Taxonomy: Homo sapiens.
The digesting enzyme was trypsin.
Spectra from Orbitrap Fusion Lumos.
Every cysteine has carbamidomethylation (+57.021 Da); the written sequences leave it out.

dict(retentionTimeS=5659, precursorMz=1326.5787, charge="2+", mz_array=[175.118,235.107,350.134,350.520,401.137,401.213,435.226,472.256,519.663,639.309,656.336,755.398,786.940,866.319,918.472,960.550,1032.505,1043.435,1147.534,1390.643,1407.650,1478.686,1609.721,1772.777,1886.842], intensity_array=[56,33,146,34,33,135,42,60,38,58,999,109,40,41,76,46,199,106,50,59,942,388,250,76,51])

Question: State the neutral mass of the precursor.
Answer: Neutral mass = 2 × (m/z − 1.00728) = 2651.143 Da.

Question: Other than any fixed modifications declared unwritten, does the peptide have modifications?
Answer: No.

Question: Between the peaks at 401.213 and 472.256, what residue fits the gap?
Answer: The difference is 71.043, which corresponds to alanine (A), residue mass 71.037.

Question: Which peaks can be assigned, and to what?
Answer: 175.12 [y1] | 401.21 [y3] | 472.26 [y4] | 656.34 [y6] | 755.40 [y7] | 918.47 [y8] | 1032.51 [y9] | 1147.53 [y10] | 1407.65 [y12] | 1478.69 [y13] | 1609.72 [y14] | 1772.78 [y15] | 1886.84 [y16] | 235.11 [b2] | 350.13 [b3] | 1043.44 [b9] | 639.31 [y6-NH3] | 1390.64 [y12-NH3]

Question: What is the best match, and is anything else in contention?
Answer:
  YADIESSNYMAPYDNYVPSAPER, 99%

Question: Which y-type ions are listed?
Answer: y1, y3, y4, y6, y7, y8, y9, y10, y12, y13, y14, y15 and y16.

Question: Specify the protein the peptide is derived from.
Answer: Platelet-derived growth factor receptor beta (PDGFRB, P09619), residues 763 to 785.

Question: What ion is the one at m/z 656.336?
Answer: At m/z 656.336 the ion is y6, which denotes the last 6 residues (PSAPER), charge 1+.

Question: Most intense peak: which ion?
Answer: The ion y6 accounts for m/z 656.336: the last 6 residues (PSAPER), charge 1+.